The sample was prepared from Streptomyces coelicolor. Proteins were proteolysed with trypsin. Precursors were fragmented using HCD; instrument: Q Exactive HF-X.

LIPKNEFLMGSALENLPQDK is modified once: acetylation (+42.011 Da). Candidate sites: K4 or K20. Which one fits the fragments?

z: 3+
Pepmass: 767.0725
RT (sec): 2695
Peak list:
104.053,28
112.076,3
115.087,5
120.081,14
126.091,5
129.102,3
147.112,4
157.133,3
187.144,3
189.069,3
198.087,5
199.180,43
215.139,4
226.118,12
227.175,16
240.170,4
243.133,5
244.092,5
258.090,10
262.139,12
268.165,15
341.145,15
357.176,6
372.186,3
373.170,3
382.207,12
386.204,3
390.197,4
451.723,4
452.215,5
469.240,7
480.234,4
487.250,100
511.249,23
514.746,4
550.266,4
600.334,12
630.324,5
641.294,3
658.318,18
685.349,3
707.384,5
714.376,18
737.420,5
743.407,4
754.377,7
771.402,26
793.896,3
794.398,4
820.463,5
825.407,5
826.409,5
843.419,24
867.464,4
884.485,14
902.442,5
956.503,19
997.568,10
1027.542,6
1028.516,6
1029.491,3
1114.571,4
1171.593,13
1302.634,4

y4 at 487.250, y7 at 843.419 and y8 at 956.503 can be explained by K4 but not by K20. The site of modification is K4; the peptide is LIPK(+42.01)NEFLMGSALENLPQDK.

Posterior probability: 99%
Assignments:
y1	147.11
y2	262.14
y3	390.20
y4	487.25
y5	600.33
y6	714.38
y7	843.42
y8	956.50
y9	1027.54
y10	1114.57
y11	1171.59
y12	1302.63
b2	227.18
b6	737.42
b7	884.49
b8	997.57
y1-H2O	129.10
y3-H2O	372.19
y3-NH3	373.17
y4-H2O	469.24
y7-H2O	825.41
b7-NH3	867.46
a2	199.18
internal-MG	189.07
internal-LE-CO	215.14
internal-PQ	226.12
internal-PK(+42.01)-CO	240.17
internal-LE	243.13
internal-NE	244.09
internal-PK(+42.01)	268.17
internal-PQD	341.15
internal-LEN	357.18
internal-PK(+42.01)N	382.21
internal-PK(+42.01)NE	511.25
internal-PK(+42.01)NEF	658.32
internal-PK(+42.01)NEFL	771.40
immonium M	104.05
immonium F	120.08
immonium K(ac)-NH3	126.09
y7-H2O 13C	826.41